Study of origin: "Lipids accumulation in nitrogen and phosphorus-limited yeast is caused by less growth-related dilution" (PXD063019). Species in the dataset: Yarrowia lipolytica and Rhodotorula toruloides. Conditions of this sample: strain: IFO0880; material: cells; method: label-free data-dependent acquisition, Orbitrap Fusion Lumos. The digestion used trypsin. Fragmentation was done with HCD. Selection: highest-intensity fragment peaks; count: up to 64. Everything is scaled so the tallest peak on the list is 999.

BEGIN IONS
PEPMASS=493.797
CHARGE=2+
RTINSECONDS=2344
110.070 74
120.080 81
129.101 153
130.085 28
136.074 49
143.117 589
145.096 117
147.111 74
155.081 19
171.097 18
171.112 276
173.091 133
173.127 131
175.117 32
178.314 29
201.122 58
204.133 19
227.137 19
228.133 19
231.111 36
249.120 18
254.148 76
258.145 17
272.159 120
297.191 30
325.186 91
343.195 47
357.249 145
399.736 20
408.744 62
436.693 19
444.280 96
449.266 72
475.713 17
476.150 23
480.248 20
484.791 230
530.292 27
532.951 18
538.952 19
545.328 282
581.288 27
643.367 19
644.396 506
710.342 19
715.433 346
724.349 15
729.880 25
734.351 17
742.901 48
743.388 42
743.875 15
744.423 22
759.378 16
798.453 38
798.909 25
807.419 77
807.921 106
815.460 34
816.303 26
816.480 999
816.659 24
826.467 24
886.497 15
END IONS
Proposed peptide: AVTAVTSPIK
Match confidence: confident, 99%
Mods: none; Formula: C44H79N11O14; Calculated monoisotopic mass: 985.5808 Da; Share of listed intensity explained: 78%
Peak identities:
y8	816.480
a2	143.117
y6	644.396
y7	715.433
y5	545.328
b2	171.112
precursor-H2O^2	484.791
y1-H2O	129.101
y3	357.249
internal-TA	173.091
internal-VT-CO	173.127
b3	272.159
internal-TA-CO	145.096
y4	444.280
b4-H2O	325.186
b3-H2O	254.148
y1	147.111
y8^2	408.744
internal-VT	201.122
b4	343.195
y1-NH3	130.085
y8-H2O^2	399.736
internal-TA-H2O	155.081